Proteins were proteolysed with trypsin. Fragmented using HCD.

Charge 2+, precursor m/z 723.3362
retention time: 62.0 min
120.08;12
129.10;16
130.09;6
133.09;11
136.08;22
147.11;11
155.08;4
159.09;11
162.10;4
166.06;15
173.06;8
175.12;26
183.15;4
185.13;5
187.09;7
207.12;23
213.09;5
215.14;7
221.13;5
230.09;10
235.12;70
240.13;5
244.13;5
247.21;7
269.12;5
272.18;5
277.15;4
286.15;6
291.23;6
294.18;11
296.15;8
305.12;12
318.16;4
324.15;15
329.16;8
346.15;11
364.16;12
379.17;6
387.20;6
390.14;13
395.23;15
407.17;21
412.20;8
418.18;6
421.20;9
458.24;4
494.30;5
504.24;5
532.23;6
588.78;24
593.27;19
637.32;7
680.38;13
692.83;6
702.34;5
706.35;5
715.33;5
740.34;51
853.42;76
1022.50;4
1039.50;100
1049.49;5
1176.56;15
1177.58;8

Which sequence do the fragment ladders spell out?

The precursor at m/z 723.3362 with charge 2+ has a neutral mass of 1444.658 Da.

The y ions, taken from the C-terminus, build up from water plus a proton (19.018):
y1 175.12: +156.10 = R
y(n) 593.27: +418.15 = unidentified residues
y(n) 740.34: +147.07 = F
y(n) 853.42: +113.08 = L/I
y(n) 1039.50: +186.08 = W
y(n) 1176.56: +137.06 = H
What remains between the final y ion and the whole peptide (MH+)? 269.11 = unidentified residues

Reading from the N-terminal end, the b series starts at a proton (1.007):
b(n) 173.06: +172.05 = a mass that would fit D + G
b(n) 407.17: +234.11 = a mass that would fit A + Y, or F + S, or H + P

Given the precursor mass, the b ion at 173.06 and the y ion at 1176.56 break bonds that are 97.05 apart: P

That gives [gap 172.05]PHWLF[gap 418.15]R; these steps do not settle the rest. Mass does not tell L from I, so L stands for either.

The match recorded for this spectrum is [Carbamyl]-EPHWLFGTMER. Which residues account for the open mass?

[Carbamyl]-E accounts for the 172.05 gap (calc. 172.048).
GTME accounts for the 418.15 gap (calc. 418.152).
Calculated mass 1444.656 Da; observed 1444.658 Da.

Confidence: 99%
Peak assignments:
| m/z | ion |
|---|---|
| 120.08 | immonium F |
| 159.09 | immonium W |
| 173.06 | b1 |
| 175.12 | y1 |
| 207.12 | int(PH-CO) |
| 235.12 | int(PH) |
| 286.15 | y2-H2O |
| 296.15 | int(HW-CO) |
| 324.15 | int(HW) |
| 379.17 | a3 |
| 407.17 | b3 |
| 418.18 | y3-NH3 |
| 421.20 | int(PHW) |
| 588.78 | y9²⁺ |
| 593.27 | y5 |
| 637.32 | y10²⁺ |
| 740.34 | y6 |
| 853.42 | y7 |
| 1039.50 | y8 |
| 1176.56 | y9 |